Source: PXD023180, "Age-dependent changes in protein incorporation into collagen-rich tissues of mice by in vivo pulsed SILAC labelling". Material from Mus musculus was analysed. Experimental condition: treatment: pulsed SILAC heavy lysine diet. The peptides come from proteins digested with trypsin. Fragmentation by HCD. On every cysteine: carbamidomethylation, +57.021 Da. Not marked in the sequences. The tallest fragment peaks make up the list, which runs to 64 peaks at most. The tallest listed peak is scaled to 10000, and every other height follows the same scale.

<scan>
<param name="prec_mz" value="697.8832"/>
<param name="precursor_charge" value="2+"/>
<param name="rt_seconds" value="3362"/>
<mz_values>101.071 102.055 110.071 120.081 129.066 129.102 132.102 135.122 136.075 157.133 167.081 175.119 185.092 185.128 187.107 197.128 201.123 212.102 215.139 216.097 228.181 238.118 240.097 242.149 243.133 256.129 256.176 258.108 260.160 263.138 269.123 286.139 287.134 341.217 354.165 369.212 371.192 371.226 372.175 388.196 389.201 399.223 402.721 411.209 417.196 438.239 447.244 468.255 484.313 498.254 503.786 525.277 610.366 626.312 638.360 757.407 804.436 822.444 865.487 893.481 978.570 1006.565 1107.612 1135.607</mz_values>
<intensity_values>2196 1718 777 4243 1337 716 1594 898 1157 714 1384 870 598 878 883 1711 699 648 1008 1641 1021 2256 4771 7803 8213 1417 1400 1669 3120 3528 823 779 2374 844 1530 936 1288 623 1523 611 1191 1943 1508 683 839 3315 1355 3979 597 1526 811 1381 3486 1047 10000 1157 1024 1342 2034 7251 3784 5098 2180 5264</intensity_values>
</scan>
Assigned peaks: 132.102 -> y1, 260.160 -> y2, 389.201 -> y3, 757.407 -> y7, 256.176 -> b2, 468.255 -> b4, 525.277 -> b5, 638.360 -> b6, 822.444 -> b8, 893.481 -> b9, 447.244 -> b9^2+, 1006.565 -> b10, 503.786 -> b10^2+, 1135.607 -> b11, 242.149 -> y2-H2O, 243.133 -> y2-NH3, 371.192 -> y3-H2O, 372.175 -> y3-NH3, 804.436 -> b8-H2O, 402.721 -> b8-H2O^2+, 438.239 -> b9-H2O^2+, 228.181 -> a2, 610.366 -> a6, 865.487 -> a9, 978.570 -> a10, 1107.612 -> a11, 157.133 -> AL-CO internal, 167.081 -> PS-H2O internal, 185.092 -> PS internal, 185.128 -> AL internal, 197.128 -> VP internal, 238.118 -> PSA-H2O internal, 240.097 -> EQ-H2O internal, 256.129 -> PSA internal, 258.108 -> EQ internal, 286.139 -> DGL internal, 369.212 -> LPSA internal, 498.254 -> PSALE internal, 626.312 -> PSALEQ internal, 101.071 -> Imm-Q, 102.055 -> Imm-E
Putative IDs:
- RVPDGLPSALEQL: 0.99
Monoisotopic mass: 1393.7565 Da
Intensity explained: 78%
Cleavages seen: 9 of 12
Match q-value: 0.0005
Protein's organism: Mus musculus
Measured neutral mass: 1393.752 Da
Specificity: one end was not made by the enzyme